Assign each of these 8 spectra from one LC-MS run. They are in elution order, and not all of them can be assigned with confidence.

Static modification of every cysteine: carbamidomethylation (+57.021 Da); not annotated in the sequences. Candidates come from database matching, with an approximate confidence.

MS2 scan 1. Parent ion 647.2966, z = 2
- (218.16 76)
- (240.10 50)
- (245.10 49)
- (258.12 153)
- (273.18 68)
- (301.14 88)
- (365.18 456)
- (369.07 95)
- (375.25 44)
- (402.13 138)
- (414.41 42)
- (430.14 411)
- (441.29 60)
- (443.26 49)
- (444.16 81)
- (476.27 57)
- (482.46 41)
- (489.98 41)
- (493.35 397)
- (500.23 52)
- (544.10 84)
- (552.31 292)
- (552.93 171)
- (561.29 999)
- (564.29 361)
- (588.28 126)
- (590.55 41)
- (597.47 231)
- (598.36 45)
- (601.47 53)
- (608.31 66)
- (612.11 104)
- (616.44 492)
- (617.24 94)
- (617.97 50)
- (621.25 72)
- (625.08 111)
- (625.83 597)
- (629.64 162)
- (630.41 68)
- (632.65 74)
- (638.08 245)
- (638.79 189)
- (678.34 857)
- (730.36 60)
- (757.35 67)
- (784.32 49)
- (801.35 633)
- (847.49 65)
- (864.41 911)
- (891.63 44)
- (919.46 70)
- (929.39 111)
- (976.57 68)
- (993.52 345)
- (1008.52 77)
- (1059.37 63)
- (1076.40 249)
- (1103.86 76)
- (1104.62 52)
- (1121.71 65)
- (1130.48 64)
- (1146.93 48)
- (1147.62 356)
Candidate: [Carbamyl]-EQEWNAQFAK (good)
Precursor mass error: +0.1 ppm | Order not fixed by the main ion series: none
Fragment matches: 218.16 -> y2, 273.18 -> a2, 301.14 -> b2, 365.18 -> y3, 402.13 -> a3, 430.14 -> b3, 476.27 -> y4-NH3, 493.35 -> y4, 552.31 -> y9-H2O^2, 561.29 -> y9^2, 564.29 -> y5, 588.28 -> a4, 638.08 -> p-H2O^2, 678.34 -> y6, 730.36 -> b5, 784.32 -> b6-NH3, 801.35 -> b6, 847.49 -> y7-NH3, 864.41 -> y7, 929.39 -> b7, 993.52 -> y8, 1059.37 -> b8-NH3, 1076.40 -> b8, 1130.48 -> b9-NH3, 1147.62 -> b9

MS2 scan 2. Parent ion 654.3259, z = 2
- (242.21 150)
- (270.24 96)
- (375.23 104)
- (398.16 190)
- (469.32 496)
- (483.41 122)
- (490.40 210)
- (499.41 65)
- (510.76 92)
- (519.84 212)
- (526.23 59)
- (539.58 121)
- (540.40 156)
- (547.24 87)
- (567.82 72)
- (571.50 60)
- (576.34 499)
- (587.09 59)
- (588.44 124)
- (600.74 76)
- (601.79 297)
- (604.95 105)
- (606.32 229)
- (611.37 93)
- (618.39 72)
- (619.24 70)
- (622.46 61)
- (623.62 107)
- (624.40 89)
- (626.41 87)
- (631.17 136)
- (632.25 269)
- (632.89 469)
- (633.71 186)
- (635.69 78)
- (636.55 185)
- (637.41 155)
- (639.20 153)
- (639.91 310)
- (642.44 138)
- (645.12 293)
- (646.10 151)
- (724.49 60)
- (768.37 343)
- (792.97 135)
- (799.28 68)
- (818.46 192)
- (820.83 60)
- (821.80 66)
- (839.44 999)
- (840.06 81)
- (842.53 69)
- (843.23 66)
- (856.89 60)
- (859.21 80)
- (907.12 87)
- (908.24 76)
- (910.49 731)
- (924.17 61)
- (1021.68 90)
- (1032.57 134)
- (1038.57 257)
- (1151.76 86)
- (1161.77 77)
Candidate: [Carbamyl]-LIQAADYDVEK (good)
Precursor mass error: -2.5 ppm | Order not fixed by the main ion series: D6-Y7
Fragment matches: 242.21 -> a2, 270.24 -> b2, 375.23 -> y3, 398.16 -> b3, 469.32 -> b4, 490.40 -> y4, 519.84 -> y9^2, 540.40 -> b5, 576.34 -> y10^2, 768.37 -> y6, 818.46 -> b7, 839.44 -> y7, 910.49 -> y8, 1032.57 -> b9, 1038.57 -> y9, 1151.76 -> y10, 1161.77 -> b10

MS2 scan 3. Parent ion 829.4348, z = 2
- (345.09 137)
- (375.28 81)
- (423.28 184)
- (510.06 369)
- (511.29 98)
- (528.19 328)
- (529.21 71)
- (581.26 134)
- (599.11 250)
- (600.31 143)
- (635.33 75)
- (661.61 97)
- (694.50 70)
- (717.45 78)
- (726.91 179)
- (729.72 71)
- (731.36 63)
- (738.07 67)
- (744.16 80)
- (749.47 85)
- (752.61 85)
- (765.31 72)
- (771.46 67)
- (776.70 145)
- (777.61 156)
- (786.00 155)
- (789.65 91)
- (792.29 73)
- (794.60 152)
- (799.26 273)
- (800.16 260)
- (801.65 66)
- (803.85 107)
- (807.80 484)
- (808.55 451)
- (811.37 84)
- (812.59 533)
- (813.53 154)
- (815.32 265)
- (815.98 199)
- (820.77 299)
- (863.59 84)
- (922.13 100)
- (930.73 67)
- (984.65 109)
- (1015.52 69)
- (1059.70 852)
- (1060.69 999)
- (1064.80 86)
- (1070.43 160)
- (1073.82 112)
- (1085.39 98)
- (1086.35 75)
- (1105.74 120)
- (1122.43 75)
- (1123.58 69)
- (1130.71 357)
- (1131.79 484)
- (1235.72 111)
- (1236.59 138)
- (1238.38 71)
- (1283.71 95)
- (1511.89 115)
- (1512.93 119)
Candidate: [Carbamyl]-YSSFAPVNNVIYIK (fair)
Fragment matches: 423.28 -> y3, 528.19 -> b4, 529.21 -> b4 iso1, 581.26 -> b5-H2O, 635.33 -> y5, 717.45 -> y13-H2O^2, 731.36 -> y6-H2O, 749.47 -> y6, 820.77 -> p-H2O^2, 863.59 -> y7, 1059.70 -> y9, 1122.43 -> b10, 1130.71 -> y10, 1235.72 -> b11, 1511.89 -> b13, 1512.93 -> b13 iso1

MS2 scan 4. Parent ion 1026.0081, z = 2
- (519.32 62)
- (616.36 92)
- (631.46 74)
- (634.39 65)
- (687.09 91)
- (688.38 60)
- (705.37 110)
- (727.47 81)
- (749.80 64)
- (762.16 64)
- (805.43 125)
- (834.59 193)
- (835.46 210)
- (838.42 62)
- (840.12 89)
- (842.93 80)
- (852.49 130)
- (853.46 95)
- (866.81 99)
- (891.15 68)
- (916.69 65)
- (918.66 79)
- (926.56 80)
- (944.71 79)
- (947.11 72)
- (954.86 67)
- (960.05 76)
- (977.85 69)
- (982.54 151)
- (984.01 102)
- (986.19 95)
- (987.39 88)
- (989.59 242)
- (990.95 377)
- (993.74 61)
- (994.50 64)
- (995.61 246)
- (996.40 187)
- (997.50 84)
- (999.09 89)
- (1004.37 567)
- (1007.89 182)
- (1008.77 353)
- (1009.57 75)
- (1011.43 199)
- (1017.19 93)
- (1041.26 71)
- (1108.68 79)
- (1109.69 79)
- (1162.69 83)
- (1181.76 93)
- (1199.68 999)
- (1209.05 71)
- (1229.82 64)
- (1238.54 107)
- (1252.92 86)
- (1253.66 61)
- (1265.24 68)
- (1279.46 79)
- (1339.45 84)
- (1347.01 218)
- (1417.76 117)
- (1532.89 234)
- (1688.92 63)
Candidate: no peptide assigned

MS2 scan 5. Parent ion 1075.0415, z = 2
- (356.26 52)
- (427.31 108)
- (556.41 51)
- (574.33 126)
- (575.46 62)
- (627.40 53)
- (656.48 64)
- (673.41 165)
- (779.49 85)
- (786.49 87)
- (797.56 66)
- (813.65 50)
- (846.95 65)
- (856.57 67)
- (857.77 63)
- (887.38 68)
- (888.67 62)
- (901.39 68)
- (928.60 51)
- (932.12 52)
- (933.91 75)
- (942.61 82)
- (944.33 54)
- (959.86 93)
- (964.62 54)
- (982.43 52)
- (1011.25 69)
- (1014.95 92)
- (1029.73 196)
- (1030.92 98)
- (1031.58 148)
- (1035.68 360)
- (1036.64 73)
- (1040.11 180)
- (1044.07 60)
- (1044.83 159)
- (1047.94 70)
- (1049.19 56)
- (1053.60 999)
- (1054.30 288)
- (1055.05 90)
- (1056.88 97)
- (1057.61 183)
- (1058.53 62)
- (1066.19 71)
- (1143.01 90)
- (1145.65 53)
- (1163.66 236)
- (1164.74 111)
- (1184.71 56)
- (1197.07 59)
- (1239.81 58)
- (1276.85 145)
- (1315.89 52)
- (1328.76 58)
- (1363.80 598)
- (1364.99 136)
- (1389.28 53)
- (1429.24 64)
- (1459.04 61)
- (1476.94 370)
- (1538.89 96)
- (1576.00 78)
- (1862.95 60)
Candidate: [Carbamyl]-GSVSAEVISLKAEEMIEEGK (fair)
Fragment matches: 356.26 -> b4-H2O, 427.31 -> b5-H2O, 556.41 -> b6-H2O, 574.33 -> b6, 673.41 -> b7, 786.49 -> b8, 888.67 -> y16^2, 932.12 -> y17^2, 964.62 -> y8, 1035.68 -> y9, 1036.64 -> y9 iso1, 1066.19 -> p-H2O^2, 1145.65 -> y10-H2O, 1163.66 -> y10, 1164.74 -> y10 iso1, 1276.85 -> y11, 1363.80 -> y12, 1364.99 -> y12 iso1, 1476.94 -> y13, 1576.00 -> y14, 1862.95 -> y17

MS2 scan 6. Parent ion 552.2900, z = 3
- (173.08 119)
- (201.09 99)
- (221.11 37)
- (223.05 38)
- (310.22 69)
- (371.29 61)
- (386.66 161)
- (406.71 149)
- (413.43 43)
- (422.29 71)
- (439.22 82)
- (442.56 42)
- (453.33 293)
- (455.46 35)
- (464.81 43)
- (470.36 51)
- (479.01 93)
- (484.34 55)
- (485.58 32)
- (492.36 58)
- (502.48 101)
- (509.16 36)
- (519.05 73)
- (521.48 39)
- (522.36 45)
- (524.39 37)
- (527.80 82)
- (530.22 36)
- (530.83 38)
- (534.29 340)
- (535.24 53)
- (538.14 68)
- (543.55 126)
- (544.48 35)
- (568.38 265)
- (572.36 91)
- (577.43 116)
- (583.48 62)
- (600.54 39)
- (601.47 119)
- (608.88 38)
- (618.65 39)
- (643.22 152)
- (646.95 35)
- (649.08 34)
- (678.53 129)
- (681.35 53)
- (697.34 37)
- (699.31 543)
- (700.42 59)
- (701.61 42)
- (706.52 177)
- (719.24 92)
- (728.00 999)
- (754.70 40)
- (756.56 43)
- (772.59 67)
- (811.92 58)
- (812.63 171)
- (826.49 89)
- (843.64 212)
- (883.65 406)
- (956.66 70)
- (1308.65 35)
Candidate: TVVAMVK[Carbamyl]ALMEEYK (good)
Precursor mass error: +0.7 ppm | Order not fixed by the main ion series: T1-V2, Y13-K14
Fragment matches: 173.08 -> a2, 201.09 -> b2, 310.22 -> y2, 371.29 -> b4, 386.66 -> b7^2, 439.22 -> y3, 442.56 -> y7^2, 479.01 -> b9^2, 484.34 -> b5-H2O, 502.48 -> b5, 527.80 -> y8^2, 568.38 -> y4, 577.43 -> y9^2, 583.48 -> b6-H2O, 601.47 -> b6, 608.88 -> b11^2, 643.22 -> y10^2, 678.53 -> y11^2, 681.35 -> y5-H2O, 699.31 -> y5, 700.42 -> y5 iso1, 719.24 -> y12-H2O^2, 728.00 -> y12^2, 772.59 -> b7, 812.63 -> y6, 843.64 -> b8, 883.65 -> y7, 956.66 -> b9

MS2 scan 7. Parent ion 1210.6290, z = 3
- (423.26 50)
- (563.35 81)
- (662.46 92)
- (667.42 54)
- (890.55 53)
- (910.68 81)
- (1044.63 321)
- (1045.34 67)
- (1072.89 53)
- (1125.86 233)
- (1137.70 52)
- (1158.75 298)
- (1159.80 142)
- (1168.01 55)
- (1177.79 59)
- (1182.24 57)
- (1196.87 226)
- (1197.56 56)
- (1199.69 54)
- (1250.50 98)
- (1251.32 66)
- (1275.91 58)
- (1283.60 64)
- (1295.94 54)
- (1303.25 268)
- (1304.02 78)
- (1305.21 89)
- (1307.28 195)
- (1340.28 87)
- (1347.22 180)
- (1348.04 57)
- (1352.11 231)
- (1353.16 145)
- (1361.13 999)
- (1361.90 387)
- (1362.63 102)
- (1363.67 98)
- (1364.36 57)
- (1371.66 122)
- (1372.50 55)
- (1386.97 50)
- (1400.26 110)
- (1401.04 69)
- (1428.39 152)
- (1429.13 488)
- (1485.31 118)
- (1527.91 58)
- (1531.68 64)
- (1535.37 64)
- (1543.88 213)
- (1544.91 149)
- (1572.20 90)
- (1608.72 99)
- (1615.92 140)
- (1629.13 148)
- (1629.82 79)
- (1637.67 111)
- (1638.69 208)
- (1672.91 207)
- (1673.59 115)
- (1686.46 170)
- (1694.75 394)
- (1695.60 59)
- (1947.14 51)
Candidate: [Carbamyl]-DVTGFVLGGHGDDMVPLVRYSYAGGIPLETLIPK (speculative)
Fragment matches: 563.35 -> b5, 662.46 -> b6, 910.68 -> y8, 1137.70 -> y11, 1275.91 -> b24^2, 1352.11 -> b26-NH3^2 or b26-H2O^2, 1361.13 -> b26^2, 1371.66 -> y13 or y25^2, 1428.39 -> y27^2, 1543.88 -> b15, 1544.91 -> b15 iso1, 1572.20 -> b30-H2O^2 or b30-NH3^2, 1637.67 -> b31^2

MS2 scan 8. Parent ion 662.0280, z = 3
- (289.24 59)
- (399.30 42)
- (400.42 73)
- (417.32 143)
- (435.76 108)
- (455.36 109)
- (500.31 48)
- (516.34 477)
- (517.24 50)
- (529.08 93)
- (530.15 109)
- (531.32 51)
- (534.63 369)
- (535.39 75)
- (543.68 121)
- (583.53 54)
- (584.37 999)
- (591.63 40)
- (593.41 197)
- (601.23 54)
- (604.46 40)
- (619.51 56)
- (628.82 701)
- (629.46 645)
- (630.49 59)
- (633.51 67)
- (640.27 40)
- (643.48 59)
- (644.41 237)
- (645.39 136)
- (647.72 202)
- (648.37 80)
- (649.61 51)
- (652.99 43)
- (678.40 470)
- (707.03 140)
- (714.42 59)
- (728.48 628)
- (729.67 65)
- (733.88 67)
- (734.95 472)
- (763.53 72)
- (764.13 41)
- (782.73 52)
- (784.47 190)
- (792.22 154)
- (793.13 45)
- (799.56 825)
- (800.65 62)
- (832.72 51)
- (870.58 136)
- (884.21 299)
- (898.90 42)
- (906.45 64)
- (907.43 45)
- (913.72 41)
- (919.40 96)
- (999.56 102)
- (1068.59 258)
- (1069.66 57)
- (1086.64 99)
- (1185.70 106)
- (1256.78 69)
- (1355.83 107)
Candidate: [Carbamyl]-EVEEALRESVAVIVQAAK (fair)
Fragment matches: 289.24 -> y3, 399.30 -> y4-H2O, 417.32 -> y4, 435.76 -> b7^2, 500.31 -> b8^2, 516.34 -> y5, 517.24 -> y5 iso1, 529.08 -> y15^3, 530.15 -> b4, 531.32 -> b4 iso1, 543.68 -> b9^2, 584.37 -> b10-H2O^2, 593.41 -> b10^2, 601.23 -> b5, 628.82 -> b11^2, 629.46 -> y6, 630.49 -> y6 iso1, 678.40 -> b12^2, 714.42 -> b6, 728.48 -> y7, 729.67 -> y7 iso1, 734.95 -> b13^2, 784.47 -> b14^2, 799.56 -> y8, 800.65 -> y8 iso1, 870.58 -> b7, 884.21 -> b16^2, 919.40 -> b17^2, 999.56 -> b8, 1068.59 -> b9-H2O, 1069.66 -> b9-H2O iso1, 1086.64 -> b9, 1185.70 -> b10, 1256.78 -> b11, 1355.83 -> b12

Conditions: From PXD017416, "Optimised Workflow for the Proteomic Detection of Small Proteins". This one is from Bacillus subtilis subsp. subtilis str. 168. The sample: strain: 168 trp+; material: cells; extract: Lys-C digest; method: LTQ Orbitrap Elite, CID. Fragmentation type: CID. Fragment m/z values are accurate only to about 0.5.